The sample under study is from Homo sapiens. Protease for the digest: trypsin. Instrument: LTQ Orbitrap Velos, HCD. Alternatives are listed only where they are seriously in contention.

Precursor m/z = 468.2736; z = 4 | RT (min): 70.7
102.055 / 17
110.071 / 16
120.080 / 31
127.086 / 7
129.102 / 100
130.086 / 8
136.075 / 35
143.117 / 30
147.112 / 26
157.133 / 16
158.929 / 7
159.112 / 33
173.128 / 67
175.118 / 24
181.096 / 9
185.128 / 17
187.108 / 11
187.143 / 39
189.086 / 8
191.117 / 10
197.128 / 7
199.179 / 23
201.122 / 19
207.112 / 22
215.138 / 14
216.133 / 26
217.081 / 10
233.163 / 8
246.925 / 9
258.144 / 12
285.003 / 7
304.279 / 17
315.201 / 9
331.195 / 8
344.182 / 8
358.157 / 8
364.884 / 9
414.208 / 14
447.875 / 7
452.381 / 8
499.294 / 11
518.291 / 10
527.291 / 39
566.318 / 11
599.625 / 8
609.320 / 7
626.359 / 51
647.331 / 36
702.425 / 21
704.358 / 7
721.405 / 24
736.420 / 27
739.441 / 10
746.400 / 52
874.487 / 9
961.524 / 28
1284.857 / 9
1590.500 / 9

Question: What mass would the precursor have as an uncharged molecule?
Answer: Evaluating 4 × (m/z − 1.00728) gives 1869.065 Da.

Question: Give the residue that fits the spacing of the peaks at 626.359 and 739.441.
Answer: The peaks are 113.082 apart, matching leucine or isoleucine (L/I) with residue mass 113.084.

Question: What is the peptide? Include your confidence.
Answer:
#1 QRELVLAVSKVEELTR 99%

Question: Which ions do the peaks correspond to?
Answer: 175.12 y1 +R | 518.29 y4 +ELT | 647.33 y5 +E | 746.40 y6 +V | 874.49 y7 +K | 961.52 y8 +S | 566.32 y10^2 +AV | 414.21 b3 +QRE | 527.29 b4 +L | 626.36 b5 +V | 739.44 b6 +L | 499.29 a4 | 258.14 int(AVS) | 315.20 int(VSK) | 344.18 int(ELT) | 358.16 int(VEE) | 102.06 immonium E

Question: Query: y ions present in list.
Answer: y1, y4, y5, y6, y7, y8 and y10.